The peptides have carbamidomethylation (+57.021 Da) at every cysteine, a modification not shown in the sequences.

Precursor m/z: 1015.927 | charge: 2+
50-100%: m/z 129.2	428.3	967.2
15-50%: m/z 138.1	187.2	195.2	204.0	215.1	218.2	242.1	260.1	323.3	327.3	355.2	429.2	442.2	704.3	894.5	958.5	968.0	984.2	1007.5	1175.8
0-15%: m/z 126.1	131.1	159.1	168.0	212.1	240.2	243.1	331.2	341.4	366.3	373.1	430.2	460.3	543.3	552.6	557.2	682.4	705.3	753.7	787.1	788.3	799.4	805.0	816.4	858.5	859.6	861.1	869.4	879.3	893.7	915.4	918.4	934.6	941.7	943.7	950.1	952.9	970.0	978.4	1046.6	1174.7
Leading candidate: GHKHEDGTQSDS(+79.97)EDPLAK 65%; else GHKHEDGTQS(+79.97)DSEDPLAK 25%
Same sequence; the site is what is uncertain.
Protein match: Centrosomal protein of 170 kDa protein B (CEP170B, Q9Y4F5); Location: 351-368; Organism: Homo sapiens
Assigned peaks (best match): 218.2 y2; 331.2 y3; 428.3 y4; 543.3 y5; 195.2 b2; 323.3 b3; 460.3 b4; 704.3 b6; 129.2 y1-H2O; 442.2 b4-H2O; 858.5 b16-H3PO4 2+; 967.2 parent-H3PO4 2+; 429.2 y4 isotope; 705.3 b6 isotope

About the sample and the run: The sample derives from Homo sapiens. Recorded for this sample: material: fresh frozen brain tissue; clinical group: normal brain. For these measurements the instrument was Orbitrap Fusion Lumos. MS2 resolution: low (0.5 m/z tolerance).